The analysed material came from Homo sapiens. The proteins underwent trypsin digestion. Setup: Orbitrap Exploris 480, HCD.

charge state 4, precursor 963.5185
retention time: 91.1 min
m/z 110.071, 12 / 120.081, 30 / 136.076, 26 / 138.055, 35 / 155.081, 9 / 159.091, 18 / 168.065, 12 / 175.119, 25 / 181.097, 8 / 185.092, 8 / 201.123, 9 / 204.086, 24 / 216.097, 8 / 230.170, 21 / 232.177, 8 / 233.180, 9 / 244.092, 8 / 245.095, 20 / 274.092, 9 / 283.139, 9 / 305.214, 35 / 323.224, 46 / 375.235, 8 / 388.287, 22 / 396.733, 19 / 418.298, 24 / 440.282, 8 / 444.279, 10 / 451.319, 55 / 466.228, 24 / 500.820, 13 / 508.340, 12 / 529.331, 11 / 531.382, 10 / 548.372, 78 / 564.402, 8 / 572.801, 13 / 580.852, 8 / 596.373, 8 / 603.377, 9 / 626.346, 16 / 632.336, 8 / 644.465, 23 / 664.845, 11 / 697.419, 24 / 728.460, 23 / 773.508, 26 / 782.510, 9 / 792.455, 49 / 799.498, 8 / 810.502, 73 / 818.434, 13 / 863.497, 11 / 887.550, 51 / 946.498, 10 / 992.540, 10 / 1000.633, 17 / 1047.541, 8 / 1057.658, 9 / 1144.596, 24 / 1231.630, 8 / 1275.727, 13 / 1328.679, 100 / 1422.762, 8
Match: K[TMTpro]YTLPPGVDPTQVSSSLSPEGTLTVEAPM[Oxidation]PK[TMTpro]
Confidence: uncertain
Next best: K[TMTpro]YTLPPGVDPTQVSSSLSPEGTLTVEAP[Oxidation]MPK[TMTpro] (outside chance); [TMTpro]-KYTLPPGVDPTQVSSSLSPEGTLTVEAPM[Oxidation]PK[TMTpro] (outside chance)
The fragments leave the site open.
Species: Homo sapiens
What each peak is for the leading candidate: y1 +K[TMTpro] 451.32, y2 +P 548.37, y4 +PM[Oxidation] 792.46, y4(2+) 396.73, y5 +A 863.50, y6 +E 992.54, b2 +K[TMTpro]Y 596.37, b3 +T 697.42, b4 +L 810.50, b8(2+) 580.85, b9 +D 1275.73, y4-CH4SO 728.46, y5-CH4SO 799.50, y21-NH3(2+) 1231.63, a4 782.51, internal-PPGVD 466.23, Y immonium 136.08, whole tag 305.21